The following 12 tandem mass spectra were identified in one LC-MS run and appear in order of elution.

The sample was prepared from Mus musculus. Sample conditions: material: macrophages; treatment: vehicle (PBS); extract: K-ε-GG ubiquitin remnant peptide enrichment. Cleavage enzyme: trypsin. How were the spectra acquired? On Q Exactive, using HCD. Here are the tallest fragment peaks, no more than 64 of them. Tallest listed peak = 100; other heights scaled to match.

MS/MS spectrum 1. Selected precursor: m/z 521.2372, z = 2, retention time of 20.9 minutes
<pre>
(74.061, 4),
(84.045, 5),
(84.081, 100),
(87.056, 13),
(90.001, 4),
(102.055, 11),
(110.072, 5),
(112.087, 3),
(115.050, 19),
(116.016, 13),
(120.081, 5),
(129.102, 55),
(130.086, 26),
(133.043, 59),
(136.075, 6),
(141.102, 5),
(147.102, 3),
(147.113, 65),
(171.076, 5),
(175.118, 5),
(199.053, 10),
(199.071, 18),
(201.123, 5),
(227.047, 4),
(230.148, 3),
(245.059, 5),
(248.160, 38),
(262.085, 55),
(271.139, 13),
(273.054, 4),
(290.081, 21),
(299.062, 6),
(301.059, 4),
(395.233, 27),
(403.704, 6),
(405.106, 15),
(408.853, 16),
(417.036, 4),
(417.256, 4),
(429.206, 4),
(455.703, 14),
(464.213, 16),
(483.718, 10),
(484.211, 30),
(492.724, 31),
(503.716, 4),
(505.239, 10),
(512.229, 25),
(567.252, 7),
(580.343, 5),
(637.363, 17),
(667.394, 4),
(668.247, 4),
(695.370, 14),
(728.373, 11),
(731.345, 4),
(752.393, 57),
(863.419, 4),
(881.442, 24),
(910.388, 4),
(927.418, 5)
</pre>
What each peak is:
immonium K-NH3	84.081
y1+	147.113
a1+	133.043
y5+	752.393
a2+	262.085
y1-H2O+	129.102
y2+	248.160
y3+	395.233
y1-NH3+	130.086
p-H2O++	512.229
y6+	881.442
b2+	290.081
y4+	637.363
b3+	405.106
immonium E	102.055
DK[GG]F internal	505.239
immonium E-H2O	84.045
immonium F	120.081
y6-H2O+	863.419
immonium T	74.061
y2-H2O+	230.148
Match: C[Carbamidomethyl]EDK[GG]FTK (0.99)
Molecular formula: C43H68N12O16S; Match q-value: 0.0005; Neutral mass: 1040.460 Da

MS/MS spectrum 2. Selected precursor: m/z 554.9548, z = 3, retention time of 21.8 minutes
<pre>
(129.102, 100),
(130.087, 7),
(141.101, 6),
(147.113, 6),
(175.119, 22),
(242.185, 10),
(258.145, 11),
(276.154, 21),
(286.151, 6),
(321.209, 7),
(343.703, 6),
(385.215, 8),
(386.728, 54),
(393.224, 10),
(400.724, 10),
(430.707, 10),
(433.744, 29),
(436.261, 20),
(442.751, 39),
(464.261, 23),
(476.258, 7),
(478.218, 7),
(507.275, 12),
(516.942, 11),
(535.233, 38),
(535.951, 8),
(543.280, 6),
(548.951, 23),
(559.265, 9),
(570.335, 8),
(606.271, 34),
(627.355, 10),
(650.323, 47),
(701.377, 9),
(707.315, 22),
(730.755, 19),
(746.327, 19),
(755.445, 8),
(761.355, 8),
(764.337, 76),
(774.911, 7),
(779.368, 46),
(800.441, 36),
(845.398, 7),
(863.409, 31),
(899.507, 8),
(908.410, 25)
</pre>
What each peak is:
y1-H2O+	129.102
y8+	764.337
y5+	535.233
b6+	800.441
y6+	606.271
y9+	863.409
p-H2O+++	548.951
y7+	707.315
y2+	276.154
y8-H2O+	746.327
y2-H2O+	258.145
b6++	400.724
b2+	242.185
b5+	701.377
GC[Carbamidomethyl]K[GG]V internal	559.265
b7+	899.507
y9-H2O+	845.398
y4+	478.218
y1-NH3+	130.087
y1+	147.113
b3-H2O++	141.101
Match: LKGC[Carbamidomethyl]K[GG]VVGTAGSDEK (0.95)
Molecular formula: C68H119N21O25S; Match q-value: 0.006; Taxon: Mus musculus; Neutral mass: 1661.843 Da

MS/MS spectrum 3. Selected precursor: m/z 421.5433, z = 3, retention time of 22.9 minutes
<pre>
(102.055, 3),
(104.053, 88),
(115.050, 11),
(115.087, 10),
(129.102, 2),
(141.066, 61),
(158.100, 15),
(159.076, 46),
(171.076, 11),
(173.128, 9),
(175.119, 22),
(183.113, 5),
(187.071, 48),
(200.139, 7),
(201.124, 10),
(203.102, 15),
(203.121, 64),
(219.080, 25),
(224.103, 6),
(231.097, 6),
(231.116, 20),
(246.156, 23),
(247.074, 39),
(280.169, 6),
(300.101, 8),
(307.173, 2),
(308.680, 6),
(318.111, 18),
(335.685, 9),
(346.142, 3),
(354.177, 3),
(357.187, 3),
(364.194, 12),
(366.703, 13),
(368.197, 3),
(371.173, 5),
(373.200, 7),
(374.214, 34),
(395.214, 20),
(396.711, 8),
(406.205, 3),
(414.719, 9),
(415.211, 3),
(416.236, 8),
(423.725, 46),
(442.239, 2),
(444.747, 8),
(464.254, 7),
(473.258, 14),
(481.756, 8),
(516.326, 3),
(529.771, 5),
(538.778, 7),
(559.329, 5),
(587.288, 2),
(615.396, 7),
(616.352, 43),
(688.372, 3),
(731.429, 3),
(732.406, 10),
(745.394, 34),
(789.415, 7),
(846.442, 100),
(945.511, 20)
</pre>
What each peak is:
y6+	846.442
immonium M	104.053
MV-CO internal	203.121
b2+	187.071
y6++	423.725
a2+	159.076
y4+	616.352
DM internal	247.074
y5+	745.394
y3+	374.214
DM-CO internal	219.080
y2+	246.156
y1+	175.119
MV internal	231.116
y7+	945.511
b3+	318.111
TE-CO internal	203.102
y7++	473.258
y5-H2O++	364.194
VT internal	201.124
y6-H2O++	414.719
VT-CO internal	173.128
b3-H2O+	300.101
y7-H2O++	464.254
y5++	373.200
y8++	538.778
y4++	308.680
TE internal	231.097
y8-H2O++	529.771
VT-H2O internal	183.113
y6-NH3++	415.211
y3-NH3+	357.187
DMV internal	346.142
immonium E	102.055
K[GG]QA internal	442.239
y9-H2O++	587.288
Match: ADMVTEK[GG]QAR (0.99)
Molecular formula: C50H87N17O19S; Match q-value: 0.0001; Taxon: Mus musculus; Neutral mass: 1261.608 Da

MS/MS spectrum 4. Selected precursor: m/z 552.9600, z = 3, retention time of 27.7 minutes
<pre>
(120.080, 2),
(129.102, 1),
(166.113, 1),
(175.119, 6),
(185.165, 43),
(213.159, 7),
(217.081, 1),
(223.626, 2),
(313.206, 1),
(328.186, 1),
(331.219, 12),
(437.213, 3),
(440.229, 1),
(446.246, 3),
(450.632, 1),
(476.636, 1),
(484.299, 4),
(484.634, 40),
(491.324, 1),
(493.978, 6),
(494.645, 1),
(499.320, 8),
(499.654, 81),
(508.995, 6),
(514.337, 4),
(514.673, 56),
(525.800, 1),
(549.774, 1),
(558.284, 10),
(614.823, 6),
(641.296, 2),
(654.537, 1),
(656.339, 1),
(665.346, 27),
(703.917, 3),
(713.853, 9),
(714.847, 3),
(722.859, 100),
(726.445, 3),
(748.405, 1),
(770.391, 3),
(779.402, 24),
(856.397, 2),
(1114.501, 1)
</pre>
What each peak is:
y11++	722.859
a2+	185.165
y10++	665.346
y12++	779.402
y2+	331.219
y8++	558.284
y11-H2O++	713.853
b2+	213.159
y1+	175.119
y9++	614.823
y7++	437.213
y3+	446.246
y12-H2O++	770.391
y5-NH3+	641.296
y3++	223.626
y7-NH3+	856.397
y2++	166.113
y10-H2O++	656.339
b3+	328.186
DT internal	217.081
y2-H2O+	313.206
Match: VIDTIK[GG]TNPDDRR (0.99)
Molecular formula: C68H117N23O25; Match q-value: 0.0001; Taxon: Mus musculus; Neutral mass: 1655.858 Da

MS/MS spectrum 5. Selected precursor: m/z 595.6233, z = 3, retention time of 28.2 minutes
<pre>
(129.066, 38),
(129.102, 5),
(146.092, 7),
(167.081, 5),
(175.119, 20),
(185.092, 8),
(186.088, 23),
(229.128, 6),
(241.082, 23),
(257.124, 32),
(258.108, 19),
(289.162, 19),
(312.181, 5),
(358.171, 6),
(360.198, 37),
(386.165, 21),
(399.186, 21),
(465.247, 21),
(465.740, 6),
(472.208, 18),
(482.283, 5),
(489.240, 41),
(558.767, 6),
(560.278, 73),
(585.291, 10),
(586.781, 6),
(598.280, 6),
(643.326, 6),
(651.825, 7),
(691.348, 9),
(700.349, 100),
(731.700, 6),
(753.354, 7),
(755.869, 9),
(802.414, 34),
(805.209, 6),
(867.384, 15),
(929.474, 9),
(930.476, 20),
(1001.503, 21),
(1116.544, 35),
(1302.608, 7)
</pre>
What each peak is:
y13++	700.349
y6+	560.278
y5+	489.240
b2+	129.066
y4+	360.198
y10+	1116.544
y7+	802.414
b3+	257.124
GQ internal	186.088
PSVD internal	399.186
y9+	1001.503
b4+	386.165
y8+	930.476
y1+	175.119
y3+	289.162
QE internal	258.108
y5-NH3+	472.208
y14-H2O++	755.869
y13-H2O++	691.348
PS internal	185.092
y12++	651.825
y8++	465.740
PSVDAQ internal	598.280
a4+	358.171
y10++	558.767
a3+	229.128
PS-H2O internal	167.081
Match: AGQEPSVDAQK[GG]AEAGGR (0.99)
Molecular formula: C71H117N25O29; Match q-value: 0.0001; Taxon: Mus musculus; Neutral mass: 1783.848 Da

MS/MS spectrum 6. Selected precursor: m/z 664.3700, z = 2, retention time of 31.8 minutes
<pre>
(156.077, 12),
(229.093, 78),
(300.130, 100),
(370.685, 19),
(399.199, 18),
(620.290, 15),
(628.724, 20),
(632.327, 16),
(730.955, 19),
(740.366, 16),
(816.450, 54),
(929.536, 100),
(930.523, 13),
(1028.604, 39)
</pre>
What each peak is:
y7+	929.536
b3+	300.130
b2+	229.093
y6+	816.450
y8+	1028.604
b4+	399.199
y4+	632.327
Match: NNAVIAINK[GG]EK (0.90); or NNAVIAINKEK[GG] (0.10)
Molecular formula: C56H98N18O19; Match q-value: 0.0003; Neutral mass: 1326.725 Da

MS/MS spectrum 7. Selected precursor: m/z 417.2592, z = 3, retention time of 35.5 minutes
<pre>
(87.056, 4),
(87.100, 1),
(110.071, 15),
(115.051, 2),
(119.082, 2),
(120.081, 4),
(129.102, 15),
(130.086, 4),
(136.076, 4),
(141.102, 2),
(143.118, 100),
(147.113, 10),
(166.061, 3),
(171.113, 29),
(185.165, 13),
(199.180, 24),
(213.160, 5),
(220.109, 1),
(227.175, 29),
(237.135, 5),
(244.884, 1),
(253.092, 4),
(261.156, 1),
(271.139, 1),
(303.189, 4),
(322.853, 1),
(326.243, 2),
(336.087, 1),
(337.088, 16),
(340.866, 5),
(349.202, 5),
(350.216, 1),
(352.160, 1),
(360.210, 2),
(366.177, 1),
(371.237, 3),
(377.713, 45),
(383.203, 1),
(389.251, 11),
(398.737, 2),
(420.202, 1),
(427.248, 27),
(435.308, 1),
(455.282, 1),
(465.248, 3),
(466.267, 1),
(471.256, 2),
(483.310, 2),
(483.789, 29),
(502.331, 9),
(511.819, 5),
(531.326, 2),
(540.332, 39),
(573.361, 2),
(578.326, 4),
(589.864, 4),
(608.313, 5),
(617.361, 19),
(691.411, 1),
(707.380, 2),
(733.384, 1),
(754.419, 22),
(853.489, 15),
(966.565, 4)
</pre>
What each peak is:
a2+	143.118
y5++	377.713
y8++	540.332
IL internal	227.175
y7++	483.789
b2+	171.113
y6++	427.248
IL-CO internal	199.180
y5+	754.419
y4+	617.361
y6+	853.489
immonium H	110.071
y1-H2O+	129.102
VI-CO internal	185.165
y2+	389.251
y1+	147.113
y3+	502.331
VI internal	213.160
VH internal	237.135
HDIK[GG] internal	608.313
y1-NH3+	130.086
HD internal	253.092
y9++	589.864
y7+	966.565
y2-H2O+	371.237
LVHD internal	465.248
DIK[GG] internal	471.256
VIL internal	326.243
y8-H2O++	531.326
LVH internal	350.216
VHD internal	352.160
HDI internal	366.177
Match: AVILVHDIK[GG]K (0.99)
Molecular formula: C57H100N16O15; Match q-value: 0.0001; Taxon: Mus musculus; Neutral mass: 1248.756 Da

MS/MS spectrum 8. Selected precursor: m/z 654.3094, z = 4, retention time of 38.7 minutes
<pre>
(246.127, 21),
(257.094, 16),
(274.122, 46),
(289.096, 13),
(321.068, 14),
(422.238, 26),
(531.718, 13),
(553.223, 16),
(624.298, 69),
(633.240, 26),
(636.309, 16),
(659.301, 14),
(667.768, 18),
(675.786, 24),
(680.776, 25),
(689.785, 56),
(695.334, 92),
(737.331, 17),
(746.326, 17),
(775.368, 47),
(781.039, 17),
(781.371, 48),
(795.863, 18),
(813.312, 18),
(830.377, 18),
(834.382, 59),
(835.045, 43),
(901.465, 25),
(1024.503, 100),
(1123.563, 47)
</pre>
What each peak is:
y8+	1024.503
y6+	695.334
y5+	624.298
y20+++	834.382
b11++	689.785
y9+	1123.563
b2+	274.122
y3+	422.238
b11-H2O++	680.776
y15++	901.465
a2+	246.127
b6+	813.312
b13++	795.863
b14-H2O++	830.377
y19+++	781.039
b12++	746.326
C[Carbamidomethyl]C[Carbamidomethyl] internal	321.068
C[Carbamidomethyl]Q internal	289.096
Match: LC[Carbamidomethyl]C[Carbamidomethyl]QNHPETHTLVSK[GG]ASDFQK (0.90)
Molecular formula: C109H172N34O37S2; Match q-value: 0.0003; Taxon: Mus musculus; Neutral mass: 2613.208 Da

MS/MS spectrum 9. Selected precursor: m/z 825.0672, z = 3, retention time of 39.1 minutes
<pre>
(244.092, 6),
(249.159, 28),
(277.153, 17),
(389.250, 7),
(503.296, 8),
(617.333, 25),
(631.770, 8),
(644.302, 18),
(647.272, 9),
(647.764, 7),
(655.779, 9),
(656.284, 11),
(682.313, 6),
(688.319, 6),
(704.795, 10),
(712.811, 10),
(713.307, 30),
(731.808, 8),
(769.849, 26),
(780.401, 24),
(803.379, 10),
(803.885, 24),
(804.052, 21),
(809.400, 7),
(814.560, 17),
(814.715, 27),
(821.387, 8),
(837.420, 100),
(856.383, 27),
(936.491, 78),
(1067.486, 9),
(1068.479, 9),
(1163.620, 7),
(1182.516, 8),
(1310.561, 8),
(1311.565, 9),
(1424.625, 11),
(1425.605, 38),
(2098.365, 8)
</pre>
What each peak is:
y6+	837.420
y7+	936.491
a2+	249.159
b7+	856.383
y4+	617.333
y5+	780.401
b5+	644.302
b2+	277.153
b11++ M+1	656.284
b12+	1424.625
b12++	712.811
b11++	655.779
b11+ M+1	1311.565
b9+	1067.486
b11-NH3++	647.272
y3+	503.296
b11+	1310.561
y9+	1163.620
y13++	809.400
y2+	389.250
NE internal	244.092
PNNENI internal	682.313
Match: YLTEHPDPNNENIVGYNNK[GG]K (0.90)
Molecular formula: C107H161N31O37; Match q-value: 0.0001; Taxon: Mus musculus; Neutral mass: 2472.180 Da

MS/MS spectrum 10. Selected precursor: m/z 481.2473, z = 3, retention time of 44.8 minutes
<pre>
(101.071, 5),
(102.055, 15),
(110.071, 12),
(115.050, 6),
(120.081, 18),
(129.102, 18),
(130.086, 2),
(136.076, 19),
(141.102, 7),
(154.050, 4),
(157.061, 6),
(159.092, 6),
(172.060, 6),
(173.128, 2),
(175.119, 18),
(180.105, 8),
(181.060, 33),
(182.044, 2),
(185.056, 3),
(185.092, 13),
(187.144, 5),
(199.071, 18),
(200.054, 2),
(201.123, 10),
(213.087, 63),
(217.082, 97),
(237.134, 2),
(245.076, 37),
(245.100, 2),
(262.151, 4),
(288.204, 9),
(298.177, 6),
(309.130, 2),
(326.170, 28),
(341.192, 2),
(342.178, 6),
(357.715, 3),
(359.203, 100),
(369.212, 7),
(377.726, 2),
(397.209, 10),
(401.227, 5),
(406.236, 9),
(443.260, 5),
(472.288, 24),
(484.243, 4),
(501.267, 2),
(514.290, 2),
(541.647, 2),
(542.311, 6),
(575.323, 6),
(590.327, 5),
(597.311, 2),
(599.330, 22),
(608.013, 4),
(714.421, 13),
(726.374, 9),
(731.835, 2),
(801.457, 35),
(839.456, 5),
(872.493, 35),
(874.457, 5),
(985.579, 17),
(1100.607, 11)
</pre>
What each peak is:
y3+	359.203
a2+	217.082
PD internal	213.087
b2+	245.076
y6+	801.457
y7+	872.493
PDI internal	326.170
y4+	472.288
y10++	599.330
y1+	175.119
y8+	985.579
immonium E	102.055
PS internal	185.092
y5+	714.421
y9+	1100.607
PDIA internal	397.209
PDIASK[GG] internal	726.374
y3++	180.105
y3-NH3+	342.178
IPS internal	298.177
y6++	401.227
y10-H2O++	590.327
SK[GG]I internal	443.260
y2+	262.151
y5++	357.715
y3-H2O+	341.192
Match: DEPDIASK[GG]IPSR (0.99)
Molecular formula: C60H100N18O23; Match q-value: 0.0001; Taxon: Mus musculus; Neutral mass: 1440.720 Da

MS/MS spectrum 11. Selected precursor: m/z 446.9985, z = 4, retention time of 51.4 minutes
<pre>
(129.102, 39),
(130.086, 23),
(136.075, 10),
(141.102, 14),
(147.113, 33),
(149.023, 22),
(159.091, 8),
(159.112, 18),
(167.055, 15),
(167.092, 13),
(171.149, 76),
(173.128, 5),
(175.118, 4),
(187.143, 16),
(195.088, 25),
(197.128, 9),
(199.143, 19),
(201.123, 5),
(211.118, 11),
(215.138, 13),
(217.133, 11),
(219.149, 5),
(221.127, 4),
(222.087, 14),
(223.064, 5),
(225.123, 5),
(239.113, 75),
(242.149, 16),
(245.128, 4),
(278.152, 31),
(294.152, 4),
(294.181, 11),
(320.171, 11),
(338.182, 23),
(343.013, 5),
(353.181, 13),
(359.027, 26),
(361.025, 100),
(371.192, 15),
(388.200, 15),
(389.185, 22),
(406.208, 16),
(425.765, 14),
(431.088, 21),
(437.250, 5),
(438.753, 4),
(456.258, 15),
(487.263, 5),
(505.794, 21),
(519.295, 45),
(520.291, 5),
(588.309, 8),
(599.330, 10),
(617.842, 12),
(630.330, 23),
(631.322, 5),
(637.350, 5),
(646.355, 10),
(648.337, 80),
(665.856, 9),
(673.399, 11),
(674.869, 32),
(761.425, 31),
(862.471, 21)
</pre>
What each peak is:
y5+	648.337
a2+	171.149
y4+	519.295
y1-H2O+	129.102
y1+	147.113
y10++	674.869
y2+	278.152
y6+	761.425
VTH internal	338.182
y5-H2O+	630.330
y1-NH3+	130.086
y3-NH3+	389.185
y7+	862.471
b2+	199.143
y3+	406.208
ELQ internal	371.192
y3-H2O+	388.200
ELQ-H2O internal	353.181
VTH-H2O internal	320.171
y10-H2O++	665.856
PFK[GG]T internal	588.309
b4+	437.250
PFK[GG] internal	487.263
Match: VVTHPFK[GG]TIELQMK (0.99)
Molecular formula: C81H133N21O22S; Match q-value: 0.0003; Taxon: Mus musculus; Neutral mass: 1783.965 Da

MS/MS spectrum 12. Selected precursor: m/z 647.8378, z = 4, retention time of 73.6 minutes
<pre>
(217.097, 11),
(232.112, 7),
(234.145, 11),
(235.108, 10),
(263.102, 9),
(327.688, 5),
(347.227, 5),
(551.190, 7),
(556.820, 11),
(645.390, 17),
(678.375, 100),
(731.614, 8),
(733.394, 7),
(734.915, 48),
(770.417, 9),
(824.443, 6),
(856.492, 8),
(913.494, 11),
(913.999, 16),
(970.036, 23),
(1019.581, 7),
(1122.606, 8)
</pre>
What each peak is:
y12++	678.375
y13++	734.915
y16++	970.036
y6+	645.390
y15++ M+1	913.999
y10++	556.820
y2+	234.145
y15++	913.494
a2+	235.108
b2+	263.102
y18+++	733.394
y17++	1019.581
b4+	551.190
y3+	347.227
Match: FDQC[Carbamidomethyl]VLDK[GG]LGWVRPDLGQLSK (0.99)
Molecular formula: C115H182N32O34S; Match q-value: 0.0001; Taxon: Mus musculus; Neutral mass: 2587.322 Da